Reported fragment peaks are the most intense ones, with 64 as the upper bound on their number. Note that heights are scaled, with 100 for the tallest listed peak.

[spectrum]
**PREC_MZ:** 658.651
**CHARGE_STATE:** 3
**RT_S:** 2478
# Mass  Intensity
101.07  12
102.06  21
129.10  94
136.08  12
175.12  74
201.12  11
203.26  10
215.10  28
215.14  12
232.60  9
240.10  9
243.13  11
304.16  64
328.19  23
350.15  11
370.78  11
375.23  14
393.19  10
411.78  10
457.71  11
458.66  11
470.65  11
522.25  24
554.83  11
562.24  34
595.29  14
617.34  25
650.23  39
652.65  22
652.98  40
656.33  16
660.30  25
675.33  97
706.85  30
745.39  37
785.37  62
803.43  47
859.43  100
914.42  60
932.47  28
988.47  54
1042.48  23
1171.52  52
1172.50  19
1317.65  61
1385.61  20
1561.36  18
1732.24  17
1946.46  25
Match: LREEQEEQEKLEEER
Match probability: 0.99
Alternative assignments: none
Modified residues: none
Matched intensity: 52%
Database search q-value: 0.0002
Protein's organism: Drosophila melanogaster
Fragment annotation: 101.07 Imm-Q | 102.06 Imm-E | 175.12 y1 | 215.14 internal LE-CO | 243.13 internal LE | 304.16 y2 | 393.19 b6^2 | 457.71 b7^2 | 522.25 y8-NH3^2 | 562.24 y4 | 595.29 y9^2 | 652.65 p-H2O^3 | 652.98 p-NH3^3 | 656.33 b5 | 675.33 y5 | 706.85 b11^2 | 785.37 b6 | 803.43 y6 | 914.42 b7 | 932.47 y7 | 1042.48 b8 | 1171.52 b9

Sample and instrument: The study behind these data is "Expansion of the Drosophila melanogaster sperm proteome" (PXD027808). The sample analysed here came from Drosophila melanogaster. For digestion, trypsin was used. The experiment used Q Exactive as its mass spectrometer.